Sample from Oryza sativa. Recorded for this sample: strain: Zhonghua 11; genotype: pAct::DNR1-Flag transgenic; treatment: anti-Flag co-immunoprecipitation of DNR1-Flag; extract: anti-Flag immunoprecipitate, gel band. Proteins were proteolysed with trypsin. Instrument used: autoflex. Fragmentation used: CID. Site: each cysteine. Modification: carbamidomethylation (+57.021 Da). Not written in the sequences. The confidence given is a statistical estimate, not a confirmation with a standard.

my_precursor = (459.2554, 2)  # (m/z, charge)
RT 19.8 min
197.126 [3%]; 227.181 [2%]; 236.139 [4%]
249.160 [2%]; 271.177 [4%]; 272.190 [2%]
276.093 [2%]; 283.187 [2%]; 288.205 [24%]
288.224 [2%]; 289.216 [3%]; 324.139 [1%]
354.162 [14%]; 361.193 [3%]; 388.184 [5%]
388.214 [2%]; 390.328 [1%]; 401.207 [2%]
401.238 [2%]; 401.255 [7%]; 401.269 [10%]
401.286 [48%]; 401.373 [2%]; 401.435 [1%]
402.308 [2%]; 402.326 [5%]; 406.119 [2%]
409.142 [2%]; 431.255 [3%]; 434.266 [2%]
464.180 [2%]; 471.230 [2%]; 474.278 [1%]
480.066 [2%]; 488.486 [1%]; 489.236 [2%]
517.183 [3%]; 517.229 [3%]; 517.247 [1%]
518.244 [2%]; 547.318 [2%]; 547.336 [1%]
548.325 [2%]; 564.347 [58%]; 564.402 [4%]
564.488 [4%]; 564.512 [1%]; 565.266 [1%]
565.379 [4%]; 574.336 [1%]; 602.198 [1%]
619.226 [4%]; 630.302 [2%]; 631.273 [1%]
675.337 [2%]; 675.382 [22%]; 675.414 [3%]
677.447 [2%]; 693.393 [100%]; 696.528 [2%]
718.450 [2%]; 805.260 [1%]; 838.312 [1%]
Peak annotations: {"288.205": "y2", "401.286": "y3", "564.347": "y4", "693.393": "y5", "354.162": "b3", "517.229": "b4", "630.302": "b5", "271.177": "y2-NH3", "547.318": "y4-NH3", "675.382": "y5-H2O", "197.126": "a2", "489.236": "a4"}
Ranked matches:
* (-17.03)-QIEYLLR: high
Modified residues: cyclisation to pyroglutamate on the N-terminus | Precursor error: -6.1 ppm | Explained intensity: 70% | Backbone bonds with an ion: 4 of 6 | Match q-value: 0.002 | Precursor neutral mass: 916.496 Da | Order taken from the database: Q1-I2, L6-R7